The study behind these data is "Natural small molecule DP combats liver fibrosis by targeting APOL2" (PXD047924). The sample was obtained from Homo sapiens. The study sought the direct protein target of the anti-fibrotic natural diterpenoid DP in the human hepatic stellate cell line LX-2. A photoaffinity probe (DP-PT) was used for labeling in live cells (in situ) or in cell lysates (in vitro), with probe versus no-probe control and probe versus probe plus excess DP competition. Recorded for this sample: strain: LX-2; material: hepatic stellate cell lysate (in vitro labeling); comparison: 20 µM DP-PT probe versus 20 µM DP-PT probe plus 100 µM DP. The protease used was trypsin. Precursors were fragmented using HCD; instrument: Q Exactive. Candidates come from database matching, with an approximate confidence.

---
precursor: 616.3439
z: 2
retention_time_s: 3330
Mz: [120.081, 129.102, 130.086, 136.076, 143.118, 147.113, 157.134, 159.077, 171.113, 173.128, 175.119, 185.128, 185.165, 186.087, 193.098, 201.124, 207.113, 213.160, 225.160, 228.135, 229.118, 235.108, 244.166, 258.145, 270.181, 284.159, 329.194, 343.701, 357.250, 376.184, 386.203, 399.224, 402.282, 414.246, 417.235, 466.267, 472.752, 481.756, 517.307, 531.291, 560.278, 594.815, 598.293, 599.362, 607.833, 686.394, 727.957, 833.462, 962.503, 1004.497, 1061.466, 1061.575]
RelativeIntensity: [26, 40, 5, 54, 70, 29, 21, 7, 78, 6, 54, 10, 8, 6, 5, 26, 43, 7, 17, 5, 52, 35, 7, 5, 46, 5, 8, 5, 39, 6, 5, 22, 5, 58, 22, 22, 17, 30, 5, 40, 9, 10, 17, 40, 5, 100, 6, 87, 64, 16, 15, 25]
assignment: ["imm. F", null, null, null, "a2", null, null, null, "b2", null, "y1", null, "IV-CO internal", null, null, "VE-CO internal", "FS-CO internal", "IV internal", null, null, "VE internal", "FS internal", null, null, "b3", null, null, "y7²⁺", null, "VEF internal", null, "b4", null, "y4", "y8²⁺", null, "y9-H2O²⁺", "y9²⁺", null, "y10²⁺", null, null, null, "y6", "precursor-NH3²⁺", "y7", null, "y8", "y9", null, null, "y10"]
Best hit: GIVEFSGKPAAR, probability 99%
Molecular formula: C55H90N16O16 | Intensity explained: 72% | Bond coverage: 7 of 11 | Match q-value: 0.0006 | Observed mass: 1230.673 Da | Stretches of unproven order: G1-I2, G7-K8, P9-A11